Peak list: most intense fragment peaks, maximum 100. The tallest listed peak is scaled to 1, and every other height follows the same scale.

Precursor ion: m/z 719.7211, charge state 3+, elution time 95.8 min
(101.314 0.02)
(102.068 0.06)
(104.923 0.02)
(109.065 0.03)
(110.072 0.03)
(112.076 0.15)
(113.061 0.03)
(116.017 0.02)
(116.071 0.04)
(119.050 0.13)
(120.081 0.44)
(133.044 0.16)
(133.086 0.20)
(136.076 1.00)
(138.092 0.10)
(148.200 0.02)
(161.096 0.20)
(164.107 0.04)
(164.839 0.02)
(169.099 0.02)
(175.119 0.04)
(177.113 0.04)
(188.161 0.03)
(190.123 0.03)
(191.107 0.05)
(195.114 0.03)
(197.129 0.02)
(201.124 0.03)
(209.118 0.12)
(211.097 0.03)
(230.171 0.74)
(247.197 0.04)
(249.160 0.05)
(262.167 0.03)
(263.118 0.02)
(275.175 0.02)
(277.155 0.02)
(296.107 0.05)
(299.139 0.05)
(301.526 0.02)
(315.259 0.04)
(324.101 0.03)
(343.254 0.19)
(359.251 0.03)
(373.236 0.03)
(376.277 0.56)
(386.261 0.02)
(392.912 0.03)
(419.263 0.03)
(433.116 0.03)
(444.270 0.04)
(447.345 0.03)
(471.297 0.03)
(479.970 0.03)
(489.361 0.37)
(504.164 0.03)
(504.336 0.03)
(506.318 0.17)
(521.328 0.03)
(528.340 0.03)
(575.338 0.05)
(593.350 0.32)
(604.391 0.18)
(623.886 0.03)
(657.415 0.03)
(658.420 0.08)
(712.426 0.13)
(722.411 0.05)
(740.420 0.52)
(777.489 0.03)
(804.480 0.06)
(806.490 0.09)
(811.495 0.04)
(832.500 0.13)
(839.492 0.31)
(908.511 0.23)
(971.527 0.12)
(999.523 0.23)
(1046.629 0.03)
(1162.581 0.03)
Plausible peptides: {"(tmt)-LYSFVC(cam)YYLDDLK(tmt)": 0.99}
PTMs: a TMT 6/10/11-plex tag on the N-terminus, carbamidomethylation on C6 and a TMT 6/10/11-plex tag on K13
Elemental formula: C97[13C]8H155N17[15N]2O27S
Theoretical neutral mass: 2156.1270 Da
Explained intensity: 69%
Backbone bonds with an ion: 11 of 12
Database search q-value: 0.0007
Taxon: Mus musculus
Precursor neutral mass: 2156.141 Da
Residues whose order the peaks leave open: L9-D10
Identified fragments:
- 120.081: imm. F
- 133.044: imm. C(cam)
- 136.076: imm. Y
- 230.171: intact tag
- 249.160: internal YL-CO
- 277.155: internal YL
- 296.107: internal C(cam)Y-CO
- 315.259: a1
- 324.101: internal C(cam)Y
- 343.254: b1
- 359.251: y1-NH3
- 376.277: y1
- 489.361: y2
- 506.318: b2
- 575.338: b3-H2O
- 593.350: b3
- 604.391: y3
- 712.426: a4
- 722.411: b4-H2O
- 740.420: b4
- 811.495: a5
- 832.500: y5
- 839.492: b5
- 971.527: a6
- 999.523: b6
- 1162.581: b7

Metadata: The origin of the sample is Mus musculus. Experimental condition: material: skeletal muscle. The proteins were cleaved with trypsin. Instrument used: Q Exactive HF.